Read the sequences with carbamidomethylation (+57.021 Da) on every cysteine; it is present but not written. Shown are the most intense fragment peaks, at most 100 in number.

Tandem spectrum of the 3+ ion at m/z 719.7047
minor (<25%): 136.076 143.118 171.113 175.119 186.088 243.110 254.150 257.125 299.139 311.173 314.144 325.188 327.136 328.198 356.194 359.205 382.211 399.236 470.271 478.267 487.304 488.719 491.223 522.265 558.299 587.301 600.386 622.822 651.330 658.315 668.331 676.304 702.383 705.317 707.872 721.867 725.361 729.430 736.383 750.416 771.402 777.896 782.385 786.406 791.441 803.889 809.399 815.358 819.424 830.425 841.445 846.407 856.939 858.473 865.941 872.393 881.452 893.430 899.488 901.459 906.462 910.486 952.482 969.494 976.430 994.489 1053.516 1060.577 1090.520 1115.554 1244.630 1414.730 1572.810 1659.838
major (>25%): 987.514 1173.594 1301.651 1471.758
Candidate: GLGGAAASTGIGAWEEELKPSR, probability 0.99
Formula: C93H149N27O32 | Calculated mass: 2156.0862 Da | Error: +2.8 ppm | Backbone bonds with an ion: 17 of 21 | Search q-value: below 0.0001 | Order taken from the database: G1-L2, G3-A5, P20-S21
Identified fragments: {"143.118": "a2", "171.113": "b2", "175.119": "y1", "186.088": "GGA internal", "257.125": "GGAA internal", "328.198": "a5", "356.194": "b5", "359.205": "y3", "470.271": "y4-NH3", "487.304": "y4", "587.301": "y9²⁺", "600.386": "y5", "622.822": "y10²⁺", "651.330": "y11²⁺", "707.872": "y12²⁺", "725.361": "b10-H2O", "729.430": "y6", "736.383": "y13²⁺", "777.896": "y14-H2O²⁺", "830.425": "y15²⁺", "841.445": "y7-NH3", "856.939": "y16-H2O²⁺", "858.473": "y7", "865.941": "y16²⁺", "901.459": "y17²⁺", "969.494": "y8-H2O", "987.514": "y8", "1173.594": "y9", "1244.630": "y10", "1301.651": "y11", "1414.730": "y12", "1471.758": "y13", "1572.810": "y14", "1659.838": "y15"}

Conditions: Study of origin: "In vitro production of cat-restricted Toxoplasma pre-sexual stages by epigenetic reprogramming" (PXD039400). Species listed for the study: Homo sapiens and Toxoplasma gondii RH. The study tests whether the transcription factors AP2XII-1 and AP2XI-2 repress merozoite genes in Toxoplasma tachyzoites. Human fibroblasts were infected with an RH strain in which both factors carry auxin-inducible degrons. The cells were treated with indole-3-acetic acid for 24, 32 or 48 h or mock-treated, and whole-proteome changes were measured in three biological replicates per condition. Experimental condition: strain: RH AP2XII-1 mAID / AP2XI-2 mAID; material: infected human foreskin fibroblast cells; genotype: AP2XII-1 and AP2XI-2 conditional double knockdown (auxin-inducible degron); treatment: indole-3-acetic acid (AP2 depletion); time: 48 h; medium: DMEM with 10% fetal bovine serum. Cleavage enzyme: trypsin. Spectra from Q Exactive HF.